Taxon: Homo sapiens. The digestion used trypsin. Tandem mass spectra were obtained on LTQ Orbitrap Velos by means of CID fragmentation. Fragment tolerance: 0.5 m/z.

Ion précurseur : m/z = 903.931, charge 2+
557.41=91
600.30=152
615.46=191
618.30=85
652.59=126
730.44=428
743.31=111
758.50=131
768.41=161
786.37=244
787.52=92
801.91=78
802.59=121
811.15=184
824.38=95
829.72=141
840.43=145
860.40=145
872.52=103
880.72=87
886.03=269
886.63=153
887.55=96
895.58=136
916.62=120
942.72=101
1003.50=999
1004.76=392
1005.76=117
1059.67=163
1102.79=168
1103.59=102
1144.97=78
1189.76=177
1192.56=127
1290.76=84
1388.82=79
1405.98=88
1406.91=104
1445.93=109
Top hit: SVSGADTSVSSVDGPVSQK (0.99)
Monoisotopic mass: 1805.8643 Da
Matched intensity: 56%
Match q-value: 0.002
Source protein: Sentrin-specific protease 5 (SENP5, Q96HI0)
Protein's organism: Homo sapiens
Observed mass: 1805.847 Da
Termini: one end was not made by the enzyme
Order not shown by the fragments: S1-V2, S3-A5, G14-V16, S17-K19
Assigned peaks:
- y6, 615.46
- y7, 730.44
- y8, 829.72
- y9, 916.62
- y10, 1003.50
- y11, 1102.79
- y12, 1189.76
- y13, 1290.76
- y14, 1405.98
- y17++, 811.15
- b7, 618.30
- b13, 1192.56
- b16, 1445.93
- y14-NH3, 1388.82
- y17-H2O++, 801.91
- b7-H2O, 600.30
- b9-H2O, 786.37
- b12-H2O, 1059.67
- b9-H2O M+1, 787.52